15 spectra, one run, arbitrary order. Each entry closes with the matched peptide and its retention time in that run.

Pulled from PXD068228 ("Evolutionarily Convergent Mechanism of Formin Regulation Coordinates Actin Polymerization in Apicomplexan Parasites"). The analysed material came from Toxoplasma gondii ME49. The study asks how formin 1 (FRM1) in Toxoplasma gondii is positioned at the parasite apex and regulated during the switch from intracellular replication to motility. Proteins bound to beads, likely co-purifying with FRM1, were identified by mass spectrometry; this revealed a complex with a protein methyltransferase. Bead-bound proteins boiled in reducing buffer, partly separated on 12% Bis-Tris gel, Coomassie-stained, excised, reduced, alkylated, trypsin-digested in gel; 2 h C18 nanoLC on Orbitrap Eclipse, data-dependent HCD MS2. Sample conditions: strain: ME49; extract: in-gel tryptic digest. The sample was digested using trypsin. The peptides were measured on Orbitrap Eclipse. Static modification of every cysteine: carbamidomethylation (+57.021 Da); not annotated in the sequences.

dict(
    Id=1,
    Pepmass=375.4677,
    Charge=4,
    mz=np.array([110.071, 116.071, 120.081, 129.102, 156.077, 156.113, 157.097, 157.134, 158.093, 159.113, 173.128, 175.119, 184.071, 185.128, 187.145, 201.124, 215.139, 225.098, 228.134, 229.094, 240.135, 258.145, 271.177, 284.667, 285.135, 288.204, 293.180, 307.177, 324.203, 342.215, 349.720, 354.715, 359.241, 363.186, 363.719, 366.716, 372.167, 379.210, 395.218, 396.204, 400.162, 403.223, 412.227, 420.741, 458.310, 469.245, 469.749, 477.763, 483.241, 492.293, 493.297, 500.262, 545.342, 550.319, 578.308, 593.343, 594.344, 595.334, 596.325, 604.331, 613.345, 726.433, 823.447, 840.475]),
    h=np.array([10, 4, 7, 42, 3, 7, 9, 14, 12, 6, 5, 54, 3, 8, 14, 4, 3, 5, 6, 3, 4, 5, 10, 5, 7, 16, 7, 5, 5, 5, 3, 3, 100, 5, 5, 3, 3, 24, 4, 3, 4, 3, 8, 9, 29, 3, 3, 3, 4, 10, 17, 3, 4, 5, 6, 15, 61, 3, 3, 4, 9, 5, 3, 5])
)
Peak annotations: y1 = 175.12 | y2 = 288.20 | y3 = 359.24 | y4 = 458.31 | y5 = 545.34 | b4 = 500.26 | b5 = 613.35 | b5^2 = 307.18 | b6 = 726.43 | b6^2 = 363.72 | b7 = 840.48 | b7^2 = 420.74 | b8^2 = 477.76 | y1-NH3 = 158.09 | y2-NH3 = 271.18 | y3-NH3 = 342.22 | b3-H2O = 395.22 | b3-NH3 = 396.20 | b4-NH3 = 483.24 | b5-H2O = 595.33 | b5-NH3 = 596.33 | b6-H2O^2 = 354.72 | b7-NH3 = 823.45 | b7-NH3^2 = 412.23 | b8-NH3^2 = 469.25 | int(AL-CO) = 157.13 | int(SL-CO) = 173.13 | int(AL) = 185.13 | int(SL) = 201.12 | int(HS) = 225.10 | int(LN) = 228.13 | int(NN) = 229.09 | int(SVA-H2O) = 240.14 | int(SVA) = 258.15 | int(FH) = 285.14 | int(FHS) = 372.17 | imm H = 110.07 | imm F = 120.08 | b8-NH3^2 M+1 = 469.75
Proposed peptides:
1. KFHSLLNNSVALR [firm]
RT (min): 42.8

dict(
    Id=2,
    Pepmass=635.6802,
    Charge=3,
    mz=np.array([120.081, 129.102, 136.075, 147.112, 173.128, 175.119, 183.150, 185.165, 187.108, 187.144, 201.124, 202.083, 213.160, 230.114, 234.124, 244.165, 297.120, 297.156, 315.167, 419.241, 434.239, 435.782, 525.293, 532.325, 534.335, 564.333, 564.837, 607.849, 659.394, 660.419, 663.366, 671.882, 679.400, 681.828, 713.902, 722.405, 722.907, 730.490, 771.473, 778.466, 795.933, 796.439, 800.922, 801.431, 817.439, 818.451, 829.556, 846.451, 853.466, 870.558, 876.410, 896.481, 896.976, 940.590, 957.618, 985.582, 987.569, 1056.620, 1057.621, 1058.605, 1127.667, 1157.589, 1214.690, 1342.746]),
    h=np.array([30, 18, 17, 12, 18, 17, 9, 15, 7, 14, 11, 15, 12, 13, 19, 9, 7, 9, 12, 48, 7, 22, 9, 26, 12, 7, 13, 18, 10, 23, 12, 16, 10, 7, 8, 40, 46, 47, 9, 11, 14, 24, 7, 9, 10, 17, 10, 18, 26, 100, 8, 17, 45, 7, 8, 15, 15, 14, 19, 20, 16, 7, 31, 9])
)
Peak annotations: y1 = 175.12 | y3 = 419.24 | y4 = 532.33 | y5 = 660.42 | y7 = 870.56 | y7^2 = 435.78 | y8 = 985.58 | y9 = 1056.62 | y10 = 1127.67 | y10^2 = 564.33 | y11 = 1214.69 | y11^2 = 607.85 | y12 = 1342.75 | y12^2 = 671.88 | y13^2 = 722.41 | y14^2 = 795.93 | y16^2 = 896.48 | b2 = 201.12 | b3 = 315.17 | y12-NH3^2 = 663.37 | b3-H2O = 297.16 | a2 = 173.13 | int(SN) = 202.08 | int(TQ) = 230.11 | imm F = 120.08 | y13^2 M+1 = 722.91 | y14^2 M+1 = 796.44
Proposed peptides:
1. ISNFTQSAADPLKIPFR [firm]
RT (min): 79.9

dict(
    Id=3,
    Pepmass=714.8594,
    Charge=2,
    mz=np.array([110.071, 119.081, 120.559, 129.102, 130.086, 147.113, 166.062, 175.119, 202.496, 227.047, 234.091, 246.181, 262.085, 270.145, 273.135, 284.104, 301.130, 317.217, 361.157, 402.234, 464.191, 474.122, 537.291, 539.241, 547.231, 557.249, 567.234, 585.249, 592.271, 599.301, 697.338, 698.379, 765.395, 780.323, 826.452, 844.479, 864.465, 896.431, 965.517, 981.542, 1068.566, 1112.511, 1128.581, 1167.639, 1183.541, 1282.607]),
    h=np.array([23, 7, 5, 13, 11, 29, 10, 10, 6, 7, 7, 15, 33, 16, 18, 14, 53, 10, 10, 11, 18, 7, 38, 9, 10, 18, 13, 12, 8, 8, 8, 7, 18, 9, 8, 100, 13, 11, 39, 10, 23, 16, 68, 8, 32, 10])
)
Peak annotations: y1 = 147.11 | y2 = 246.18 | y3 = 317.22 | y8 = 844.48 | y9 = 981.54 | y10 = 1068.57 | y11 = 1167.64 | b2 = 262.09 | b3 = 361.16 | b5 = 585.25 | b8 = 896.43 | b10 = 1112.51 | b11 = 1183.54 | b11^2 = 592.27 | b12 = 1282.61 | y1-H2O = 129.10 | y1-NH3 = 130.09 | b5-H2O = 567.23 | a2 = 234.09 | a5 = 557.25 | int(PTLSEA) = 599.30 | imm H = 110.07
Proposed peptides:
1. TCVSHPTLSEAVK [firm]
RT (min): 27.0

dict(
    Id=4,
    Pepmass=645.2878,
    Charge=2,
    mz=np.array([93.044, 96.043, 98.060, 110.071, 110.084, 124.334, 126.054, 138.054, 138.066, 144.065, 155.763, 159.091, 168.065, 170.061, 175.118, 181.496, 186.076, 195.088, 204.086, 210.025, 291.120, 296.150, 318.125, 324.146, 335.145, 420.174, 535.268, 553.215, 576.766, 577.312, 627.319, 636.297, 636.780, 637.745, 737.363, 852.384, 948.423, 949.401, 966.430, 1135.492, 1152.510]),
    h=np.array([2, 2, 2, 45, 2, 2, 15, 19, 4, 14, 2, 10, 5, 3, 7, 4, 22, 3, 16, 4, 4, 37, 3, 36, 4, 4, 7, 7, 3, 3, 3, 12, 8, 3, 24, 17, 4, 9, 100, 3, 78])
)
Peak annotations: y1 = 175.12 | y2 = 335.15 | y4 = 535.27 | y6 = 737.36 | y7 = 852.38 | y8 = 966.43 | y9 = 1152.51 | y9^2 = 576.77 | b2 = 324.15 | b4 = 553.22 | y2-NH3 = 318.13 | y8-H2O = 948.42 | y8-NH3 = 949.40 | y9-NH3 = 1135.49 | b3-H2O = 420.17 | a2 = 296.15 | precursor-NH3^2 = 636.78 | imm H = 110.07 | imm W = 159.09
Proposed peptides:
1. HWNDTTSICR [firm]
RT (min): 21.3

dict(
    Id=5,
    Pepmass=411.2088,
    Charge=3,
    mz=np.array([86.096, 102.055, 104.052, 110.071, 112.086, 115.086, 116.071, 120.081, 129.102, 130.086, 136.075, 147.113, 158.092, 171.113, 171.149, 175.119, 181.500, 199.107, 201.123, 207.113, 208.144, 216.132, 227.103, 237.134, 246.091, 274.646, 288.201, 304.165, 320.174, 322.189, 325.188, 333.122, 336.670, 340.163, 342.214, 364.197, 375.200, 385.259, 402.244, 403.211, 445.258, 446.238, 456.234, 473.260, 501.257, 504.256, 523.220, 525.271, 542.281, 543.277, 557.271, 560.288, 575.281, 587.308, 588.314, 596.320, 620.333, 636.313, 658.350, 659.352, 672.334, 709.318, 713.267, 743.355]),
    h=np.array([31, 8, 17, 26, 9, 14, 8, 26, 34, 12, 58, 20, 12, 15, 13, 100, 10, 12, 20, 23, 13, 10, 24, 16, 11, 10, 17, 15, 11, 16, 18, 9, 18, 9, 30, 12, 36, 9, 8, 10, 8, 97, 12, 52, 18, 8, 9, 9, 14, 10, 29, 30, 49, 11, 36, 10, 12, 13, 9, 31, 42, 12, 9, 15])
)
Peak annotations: y1 = 175.12 | y2 = 304.17 | y3 = 375.20 | y4 = 446.24 | y5 = 575.28 | y6 = 672.33 | y6^2 = 336.67 | b3 = 342.21 | b4 = 473.26 | b4^2 = 237.13 | b5 = 560.29 | y1-NH3 = 158.09 | y5-H2O = 557.27 | b3-NH3 = 325.19 | b4-NH3 = 456.23 | b5-H2O = 542.28 | a4 = 445.26 | int(PE-CO) = 199.11 | int(PE) = 227.10 | int(NM) = 246.09 | int(NMS) = 333.12 | imm E = 102.06 | imm M = 104.05 | imm R-NH3 = 112.09
Proposed peptides:
1. KVNMSPEAAER [firm]
RT (min): 15.6

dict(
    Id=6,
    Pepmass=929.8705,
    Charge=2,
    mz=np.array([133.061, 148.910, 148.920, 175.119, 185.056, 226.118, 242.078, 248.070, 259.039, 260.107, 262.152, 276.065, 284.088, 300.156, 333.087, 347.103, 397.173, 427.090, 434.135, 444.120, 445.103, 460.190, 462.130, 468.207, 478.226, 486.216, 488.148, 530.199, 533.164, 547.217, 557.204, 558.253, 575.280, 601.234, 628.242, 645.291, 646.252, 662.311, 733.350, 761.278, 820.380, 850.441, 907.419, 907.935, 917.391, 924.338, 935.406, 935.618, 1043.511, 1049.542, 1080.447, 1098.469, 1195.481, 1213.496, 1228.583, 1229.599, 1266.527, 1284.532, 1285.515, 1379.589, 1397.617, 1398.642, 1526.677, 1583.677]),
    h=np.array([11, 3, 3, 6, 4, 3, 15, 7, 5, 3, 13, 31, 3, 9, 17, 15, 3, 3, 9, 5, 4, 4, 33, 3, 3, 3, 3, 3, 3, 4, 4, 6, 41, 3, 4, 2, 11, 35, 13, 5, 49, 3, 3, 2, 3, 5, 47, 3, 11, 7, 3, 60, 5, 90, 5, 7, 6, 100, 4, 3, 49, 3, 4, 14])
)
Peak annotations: y1 = 175.12 | y2 = 262.15 | y4 = 478.23 | y5 = 575.28 | y6 = 662.31 | y7 = 733.35 | y8 = 820.38 | y9 = 935.41 | y9^2 = 468.21 | y10 = 1098.47 | y11 = 1213.50 | y12 = 1284.53 | y13 = 1397.62 | y14 = 1526.68 | y15 = 1583.68 | b2 = 276.07 | b3 = 333.09 | b4 = 462.13 | b6 = 646.25 | b7 = 761.28 | b8 = 924.34 | y5-NH3 = 558.25 | y6-NH3 = 645.29 | y9-H2O = 917.39 | y11-H2O = 1195.48 | y12-H2O = 1266.53 | b4-H2O = 444.12 | b5-H2O = 557.20 | b6-H2O = 628.24 | a2 = 248.07 | a4 = 434.14 | int(GEL) = 300.16 | int(CGE) = 347.10 | int(CGEL) = 460.19
Proposed peptides:
1. DCGELADYDSASPSESR [firm]
RT (min): 45.8

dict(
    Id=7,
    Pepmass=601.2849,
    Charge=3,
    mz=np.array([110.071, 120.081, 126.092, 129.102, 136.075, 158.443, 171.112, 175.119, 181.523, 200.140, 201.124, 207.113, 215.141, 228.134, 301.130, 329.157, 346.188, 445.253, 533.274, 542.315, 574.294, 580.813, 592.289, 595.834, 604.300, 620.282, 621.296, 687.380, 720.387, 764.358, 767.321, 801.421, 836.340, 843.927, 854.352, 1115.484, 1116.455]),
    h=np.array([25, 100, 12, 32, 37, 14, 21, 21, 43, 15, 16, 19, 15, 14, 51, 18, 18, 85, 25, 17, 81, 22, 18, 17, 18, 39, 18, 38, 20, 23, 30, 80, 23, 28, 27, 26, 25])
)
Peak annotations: y1 = 175.12 | y3 = 346.19 | y4 = 445.25 | y5 = 574.29 | y6 = 687.38 | y7 = 801.42 | b2 = 301.13 | b5 = 620.28 | b6 = 767.32 | b7 = 854.35 | y3-NH3 = 329.16 | b7-H2O = 836.34 | a5 = 592.29 | int(NL-CO) = 200.14 | int(NL) = 228.13 | imm H = 110.07 | imm F = 120.08 | imm Y = 136.08
Proposed peptides:
1. YHVGYM[Oxidation]SFNLEVNGR [firm]
RT (min): 65.7

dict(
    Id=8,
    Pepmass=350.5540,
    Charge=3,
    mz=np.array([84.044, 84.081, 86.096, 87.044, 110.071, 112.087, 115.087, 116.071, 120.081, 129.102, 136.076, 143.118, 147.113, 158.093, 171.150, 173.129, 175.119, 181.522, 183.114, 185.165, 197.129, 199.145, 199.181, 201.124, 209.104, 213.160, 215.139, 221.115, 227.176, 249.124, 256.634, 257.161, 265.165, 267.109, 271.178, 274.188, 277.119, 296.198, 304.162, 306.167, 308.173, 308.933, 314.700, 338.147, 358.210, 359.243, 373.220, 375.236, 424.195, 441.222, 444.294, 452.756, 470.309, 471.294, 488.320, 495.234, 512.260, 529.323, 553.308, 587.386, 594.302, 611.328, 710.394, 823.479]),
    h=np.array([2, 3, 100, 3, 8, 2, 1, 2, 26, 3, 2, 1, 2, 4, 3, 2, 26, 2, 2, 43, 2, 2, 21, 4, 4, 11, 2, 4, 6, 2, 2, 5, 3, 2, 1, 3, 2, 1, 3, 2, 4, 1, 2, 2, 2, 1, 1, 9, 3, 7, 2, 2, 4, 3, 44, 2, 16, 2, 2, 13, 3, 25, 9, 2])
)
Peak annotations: y1 = 175.12 | y2 = 304.16 | y3 = 441.22 | y3^2 = 221.12 | y4 = 512.26 | y4^2 = 256.63 | y5 = 611.33 | y5^2 = 306.17 | y6 = 710.39 | y7 = 823.48 | b2 = 227.18 | y1-NH3 = 158.09 | y3-NH3 = 424.20 | y4-NH3 = 495.23 | y5-NH3 = 594.30 | a2 = 199.18 | int(VV-CO) = 171.15 | int(LV-CO) = 185.17 | int(VV) = 199.15 | int(AH) = 209.10 | int(LV) = 213.16 | int(HE) = 267.11 | int(VAH) = 308.17 | int(AHE) = 338.15 | imm E-H2O = 84.04 | imm L/I = 86.10 | imm H = 110.07 | imm R-NH3 = 112.09
Proposed peptides:
1. LILVVAHER [firm]
RT (min): 37.0

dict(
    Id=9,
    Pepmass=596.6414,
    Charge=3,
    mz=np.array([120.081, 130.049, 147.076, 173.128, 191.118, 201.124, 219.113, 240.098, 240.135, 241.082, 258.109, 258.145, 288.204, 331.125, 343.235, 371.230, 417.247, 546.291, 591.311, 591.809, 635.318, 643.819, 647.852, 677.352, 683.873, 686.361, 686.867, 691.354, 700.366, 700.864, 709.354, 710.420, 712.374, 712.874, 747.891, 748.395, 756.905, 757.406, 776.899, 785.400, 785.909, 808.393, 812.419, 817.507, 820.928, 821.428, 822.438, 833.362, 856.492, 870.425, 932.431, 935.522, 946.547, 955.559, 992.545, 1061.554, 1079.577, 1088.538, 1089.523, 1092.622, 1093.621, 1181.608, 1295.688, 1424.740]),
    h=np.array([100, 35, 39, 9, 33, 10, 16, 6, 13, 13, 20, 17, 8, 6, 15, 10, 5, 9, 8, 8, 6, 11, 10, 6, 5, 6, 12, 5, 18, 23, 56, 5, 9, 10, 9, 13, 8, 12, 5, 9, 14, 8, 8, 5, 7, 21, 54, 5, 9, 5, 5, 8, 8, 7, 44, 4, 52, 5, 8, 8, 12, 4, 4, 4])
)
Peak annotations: y1 = 147.08 | y7 = 856.49 | y8 = 955.56 | y9 = 1092.62 | y13^2 = 785.40 | y14^2 = 820.93 | b2 = 219.11 | b7 = 833.36 | b8 = 932.43 | b9 = 1088.54 | b11^2 = 643.82 | b12^2 = 700.37 | b13^2 = 756.91 | b14^2 = 821.43 | y1-NH3 = 130.05 | y2-H2O = 258.11 | y13-NH3^2 = 776.90 | b12-H2O^2 = 691.35 | b13-H2O^2 = 747.89 | b13-NH3^2 = 748.40 | b14-H2O^2 = 812.42 | a2 = 191.12 | int(SDQ) = 331.13 | imm F = 120.08 | b12^2 M+1 = 700.86 | b13^2 M+1 = 757.41 | y13^2 M+1 = 785.91
Proposed peptides:
1. FASDQFHVRPTLLEQ [firm]
Probable second peptide in the scan: ISGLIYEEIR (2+), giving b2 = 201.12 | b3 = 258.15 | y2 = 288.20 | b4 = 371.23 | y3 = 417.25 | y4 = 546.29 | y5 = 709.35 | y6 = 822.44 | y7 = 935.52 | y8 = 992.55 | y9 = 1079.58
RT (min): 70.7

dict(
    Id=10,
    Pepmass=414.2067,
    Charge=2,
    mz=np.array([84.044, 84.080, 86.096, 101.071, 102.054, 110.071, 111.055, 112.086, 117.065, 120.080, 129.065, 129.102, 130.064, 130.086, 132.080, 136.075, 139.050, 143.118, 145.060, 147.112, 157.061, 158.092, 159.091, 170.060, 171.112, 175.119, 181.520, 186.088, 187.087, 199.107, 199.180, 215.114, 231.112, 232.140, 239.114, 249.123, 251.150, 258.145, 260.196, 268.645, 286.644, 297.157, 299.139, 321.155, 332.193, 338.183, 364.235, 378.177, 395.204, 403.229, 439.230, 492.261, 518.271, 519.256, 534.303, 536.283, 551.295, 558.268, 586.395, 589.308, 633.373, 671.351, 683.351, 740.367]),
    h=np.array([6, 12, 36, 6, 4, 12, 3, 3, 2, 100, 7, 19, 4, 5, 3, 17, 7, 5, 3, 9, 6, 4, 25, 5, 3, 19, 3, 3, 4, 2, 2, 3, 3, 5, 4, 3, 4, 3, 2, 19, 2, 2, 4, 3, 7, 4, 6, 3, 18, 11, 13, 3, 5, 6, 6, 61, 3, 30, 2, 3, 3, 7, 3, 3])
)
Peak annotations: y1 = 175.12 | y2 = 338.18 | y3 = 439.23 | y4 = 536.28 | y4^2 = 268.65 | y5 = 683.35 | y6 = 740.37 | b2 = 145.06 | y1-NH3 = 158.09 | y2-NH3 = 321.16 | y4-H2O = 518.27 | y4-NH3 = 519.26 | a2 = 117.07 | int(PT-CO) = 171.11 | int(PT) = 199.11 | imm R-NH3 = 112.09 | imm F = 120.08 | imm Y = 136.08
Proposed peptides:
1. SGFPTYR [firm]
Probable second peptide in the scan: IIHTSVWAGQK (3+), giving y1 = 147.11 | y3 = 332.19 | b3 = 364.24 | y4 = 403.23 | y5 = 589.31
RT (min): 28.8

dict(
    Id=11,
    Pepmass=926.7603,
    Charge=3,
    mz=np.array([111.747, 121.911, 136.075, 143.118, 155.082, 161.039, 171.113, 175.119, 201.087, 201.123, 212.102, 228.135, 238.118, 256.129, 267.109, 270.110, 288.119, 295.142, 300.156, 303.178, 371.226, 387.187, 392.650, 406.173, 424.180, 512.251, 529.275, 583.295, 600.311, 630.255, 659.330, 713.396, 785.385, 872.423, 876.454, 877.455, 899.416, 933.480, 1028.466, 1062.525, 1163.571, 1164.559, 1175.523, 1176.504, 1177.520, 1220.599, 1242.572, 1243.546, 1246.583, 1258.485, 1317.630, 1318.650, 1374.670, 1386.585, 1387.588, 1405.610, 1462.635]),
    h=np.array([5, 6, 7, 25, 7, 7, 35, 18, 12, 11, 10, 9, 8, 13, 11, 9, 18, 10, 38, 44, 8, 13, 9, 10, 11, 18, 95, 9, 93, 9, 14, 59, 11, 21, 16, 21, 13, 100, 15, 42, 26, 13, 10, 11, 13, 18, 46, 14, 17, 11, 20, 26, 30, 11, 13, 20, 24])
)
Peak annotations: y1 = 175.12 | y2 = 303.18 | y4 = 529.28 | y5 = 600.31 | y6 = 713.40 | y7 = 876.45 | y8 = 933.48 | y9 = 1062.53 | y10 = 1163.57 | y11 = 1220.60 | y12 = 1317.63 | y12^2 = 659.33 | y13 = 1374.67 | b2 = 171.11 | b3 = 300.16 | b8 = 899.42 | b9 = 1028.47 | b10 = 1175.52 | y4-NH3 = 512.25 | b12-H2O = 1386.59 | b12-NH3 = 1387.59 | a2 = 143.12 | int(GP) = 155.08 | int(AE) = 201.09 | int(GPG) = 212.10 | int(PGT-H2O) = 238.12 | int(PGT) = 256.13 | int(EH) = 267.11 | int(GTE-H2O) = 270.11 | int(GTE) = 288.12 | int(AEVS) = 387.19 | imm Y = 136.08
Proposed peptides:
1. VAEVSFEHEM[Oxidation]TQGPGTEGYIAPEQR [firm]
RT (min): 58.4

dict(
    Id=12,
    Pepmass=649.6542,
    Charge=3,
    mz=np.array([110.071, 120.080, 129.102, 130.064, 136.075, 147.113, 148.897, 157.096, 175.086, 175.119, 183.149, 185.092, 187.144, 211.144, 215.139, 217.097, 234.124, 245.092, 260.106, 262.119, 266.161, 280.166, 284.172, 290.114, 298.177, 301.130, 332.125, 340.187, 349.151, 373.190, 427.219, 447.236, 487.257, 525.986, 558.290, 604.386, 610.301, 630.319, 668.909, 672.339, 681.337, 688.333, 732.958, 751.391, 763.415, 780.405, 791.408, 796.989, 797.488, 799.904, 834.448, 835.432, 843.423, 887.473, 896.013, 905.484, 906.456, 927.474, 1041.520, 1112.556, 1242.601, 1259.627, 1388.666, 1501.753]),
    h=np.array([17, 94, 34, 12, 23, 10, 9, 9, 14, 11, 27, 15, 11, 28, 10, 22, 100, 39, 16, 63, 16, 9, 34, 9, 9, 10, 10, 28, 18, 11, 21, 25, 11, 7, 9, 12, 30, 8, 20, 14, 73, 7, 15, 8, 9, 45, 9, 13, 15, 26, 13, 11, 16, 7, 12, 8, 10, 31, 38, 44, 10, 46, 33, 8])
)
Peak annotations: y1 = 147.11 | y2 = 284.17 | y3 = 447.24 | y4 = 610.30 | y5 = 681.34 | y6 = 780.41 | y7 = 927.47 | y8 = 1041.52 | y9 = 1112.56 | y10 = 1259.63 | y10^2 = 630.32 | y11 = 1388.67 | y12 = 1501.75 | y13^2 = 799.90 | y14^2 = 843.42 | b2 = 262.12 | b3 = 349.15 | b6 = 688.33 | y1-H2O = 129.10 | y2-H2O = 266.16 | y10-NH3 = 1242.60 | b2-NH3 = 245.09 | b3-NH3 = 332.13 | a2 = 234.12 | int(SP-CO) = 157.10 | int(PL-CO) = 183.15 | int(SP) = 185.09 | int(PL) = 211.14 | int(SPL-H2O) = 280.17 | int(SPL) = 298.18 | int(YH) = 301.13 | int(PLE) = 340.19 | int(SPLE) = 427.22 | int(PLEF) = 487.26 | int(PLEFA) = 558.29 | int(PLEFAN) = 672.34 | imm H = 110.07 | imm F = 120.08 | imm Y = 136.08
Proposed peptides:
1. NFSPLEFANFVAYYHK [firm]
RT (min): 101.8

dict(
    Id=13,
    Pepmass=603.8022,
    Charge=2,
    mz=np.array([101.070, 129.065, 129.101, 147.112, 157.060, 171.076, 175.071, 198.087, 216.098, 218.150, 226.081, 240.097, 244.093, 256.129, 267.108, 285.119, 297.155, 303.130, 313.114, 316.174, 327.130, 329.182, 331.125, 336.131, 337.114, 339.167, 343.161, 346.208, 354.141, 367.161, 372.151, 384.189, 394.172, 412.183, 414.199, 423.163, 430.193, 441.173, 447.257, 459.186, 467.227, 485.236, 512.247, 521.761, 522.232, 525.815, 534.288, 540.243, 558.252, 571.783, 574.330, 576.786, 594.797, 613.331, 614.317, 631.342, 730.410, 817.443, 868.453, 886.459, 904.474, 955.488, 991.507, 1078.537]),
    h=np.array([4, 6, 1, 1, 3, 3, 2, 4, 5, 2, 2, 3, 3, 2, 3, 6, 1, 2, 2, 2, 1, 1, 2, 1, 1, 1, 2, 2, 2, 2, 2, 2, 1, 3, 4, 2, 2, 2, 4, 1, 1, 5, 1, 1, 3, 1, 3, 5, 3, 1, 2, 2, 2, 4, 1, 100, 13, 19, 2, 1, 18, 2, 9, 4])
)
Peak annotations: y1 = 147.11 | y2 = 218.15 | y3 = 346.21 | y4 = 447.26 | y5 = 534.29 | y6 = 631.34 | y6^2 = 316.17 | y7 = 730.41 | y8 = 817.44 | y9 = 904.47 | y10 = 991.51 | y11 = 1078.54 | b2 = 129.07 | b3 = 216.10 | b4 = 303.13 | y1-H2O = 129.10 | y3-NH3 = 329.18 | y6-H2O = 613.33 | y6-NH3 = 614.32 | y9-H2O = 886.46 | b3-H2O = 198.09 | b4-H2O = 285.12 | b5-H2O = 372.15 | b6-H2O = 459.19 | b7-H2O = 558.25 | a2 = 101.07 | precursor-H2O^2 = 594.80 | int(SS-H2O) = 157.06 | int(SS) = 175.07 | int(PSTQ) = 414.20 | int(PSTQA) = 485.24
Proposed peptides:
1. GASSSSVPSTQAK [firm]
RT (min): 11.9

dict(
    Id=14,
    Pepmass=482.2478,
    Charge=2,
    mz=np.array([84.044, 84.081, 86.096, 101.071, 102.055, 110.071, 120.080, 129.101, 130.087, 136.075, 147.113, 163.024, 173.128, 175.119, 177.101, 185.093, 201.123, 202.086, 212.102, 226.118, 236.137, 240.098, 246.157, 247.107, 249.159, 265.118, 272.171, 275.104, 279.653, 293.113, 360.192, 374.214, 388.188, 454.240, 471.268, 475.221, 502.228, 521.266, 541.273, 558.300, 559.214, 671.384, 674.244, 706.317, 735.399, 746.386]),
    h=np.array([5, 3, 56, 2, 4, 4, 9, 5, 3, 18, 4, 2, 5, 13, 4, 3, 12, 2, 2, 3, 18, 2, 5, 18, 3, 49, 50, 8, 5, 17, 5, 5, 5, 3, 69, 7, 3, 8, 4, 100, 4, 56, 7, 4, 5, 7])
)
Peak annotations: y1 = 175.12 | y2 = 246.16 | y3 = 374.21 | y4 = 471.27 | y4^2 = 236.14 | y5 = 558.30 | y5^2 = 279.65 | y6 = 671.38 | b2 = 293.11 | y4-NH3 = 454.24 | y5-NH3 = 541.27 | b2-H2O = 275.10 | b3-H2O = 388.19 | b4-H2O = 475.22 | a1 = 102.06 | a2 = 265.12 | int(IS-CO) = 173.13 | int(SP) = 185.09 | int(IS) = 201.12 | int(PQ) = 226.12 | imm E-H2O = 84.04 | imm L/I = 86.10 | imm Q = 101.07 | imm Y = 136.08
Proposed peptides:
1. EYISPQAR [firm]
RT (min): 18.1

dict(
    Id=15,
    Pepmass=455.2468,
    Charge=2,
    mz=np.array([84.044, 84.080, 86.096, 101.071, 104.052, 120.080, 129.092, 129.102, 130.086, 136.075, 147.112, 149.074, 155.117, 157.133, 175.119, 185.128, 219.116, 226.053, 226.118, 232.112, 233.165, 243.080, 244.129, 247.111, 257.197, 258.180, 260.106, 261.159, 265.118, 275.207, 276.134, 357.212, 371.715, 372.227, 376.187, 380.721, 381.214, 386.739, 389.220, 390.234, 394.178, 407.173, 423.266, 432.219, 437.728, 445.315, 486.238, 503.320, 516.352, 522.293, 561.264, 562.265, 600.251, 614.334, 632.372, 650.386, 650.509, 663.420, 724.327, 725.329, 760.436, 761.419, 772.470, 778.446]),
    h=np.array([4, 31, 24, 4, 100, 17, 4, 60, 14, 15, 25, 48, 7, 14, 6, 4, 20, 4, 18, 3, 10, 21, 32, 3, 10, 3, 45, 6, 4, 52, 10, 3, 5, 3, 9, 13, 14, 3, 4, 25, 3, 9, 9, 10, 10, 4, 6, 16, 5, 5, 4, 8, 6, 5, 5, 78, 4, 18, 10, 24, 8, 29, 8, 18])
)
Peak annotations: y1 = 147.11 | y2 = 275.21 | y3 = 390.23 | y4 = 503.32 | y5 = 650.39 | y6 = 778.45 | b2 = 260.11 | b3 = 407.17 | y1-H2O = 129.10 | y1-NH3 = 130.09 | y2-H2O = 257.20 | y2-NH3 = 258.18 | y3-H2O = 372.23 | y5-H2O = 632.37 | y6-H2O = 760.44 | y6-NH3 = 761.42 | y6-H2O^2 = 380.72 | y6-NH3^2 = 381.21 | b2-NH3 = 243.08 | a2 = 232.11 | int(FI-CO) = 233.17 | int(DK) = 244.13 | int(FI) = 261.16 | int(QF) = 276.13 | int(IDK) = 357.21 | int(FID) = 376.19 | int(QFI) = 389.22 | imm Q-NH3 = 84.04 | imm K-NH3 = 84.08 | imm L/I = 86.10 | imm Q = 101.07 | imm M = 104.05 | imm F = 120.08
Proposed peptides:
1. MQFIDKK [firm]
RT (min): 17.9